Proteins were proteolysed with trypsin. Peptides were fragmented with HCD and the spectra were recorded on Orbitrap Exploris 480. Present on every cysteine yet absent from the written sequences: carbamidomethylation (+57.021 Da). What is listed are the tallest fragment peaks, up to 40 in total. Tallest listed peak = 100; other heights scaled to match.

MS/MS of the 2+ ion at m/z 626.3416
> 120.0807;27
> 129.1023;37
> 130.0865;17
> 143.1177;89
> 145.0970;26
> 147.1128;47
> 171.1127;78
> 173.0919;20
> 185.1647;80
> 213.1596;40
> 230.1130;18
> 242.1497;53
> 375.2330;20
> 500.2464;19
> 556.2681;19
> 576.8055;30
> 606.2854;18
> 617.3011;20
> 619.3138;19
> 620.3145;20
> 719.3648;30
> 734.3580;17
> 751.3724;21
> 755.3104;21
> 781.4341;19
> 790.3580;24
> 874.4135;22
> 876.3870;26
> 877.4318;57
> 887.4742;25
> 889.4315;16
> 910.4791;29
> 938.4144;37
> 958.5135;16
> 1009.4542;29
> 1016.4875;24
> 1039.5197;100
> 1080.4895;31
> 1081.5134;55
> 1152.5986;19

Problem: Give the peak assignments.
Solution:
y1 +K: 147.1128
y6: 781.4341
y7 +E: 910.4791
y8 +E: 1039.5197
y9 +L: 1152.5986
y9^2: 576.8055
b2 +VL: 213.1596
y1-H2O: 129.1023
y1-NH3: 130.0865
a2: 185.1647
immonium F: 120.0807

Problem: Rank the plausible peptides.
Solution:
  VLEEARPYFK - 99%
Likely interfering peptide: TAGFGTLETNSR (2+, m/z 627.31): b2 173.0919, b3 230.1130, y5 606.2854, y6 719.3648, y8 877.4318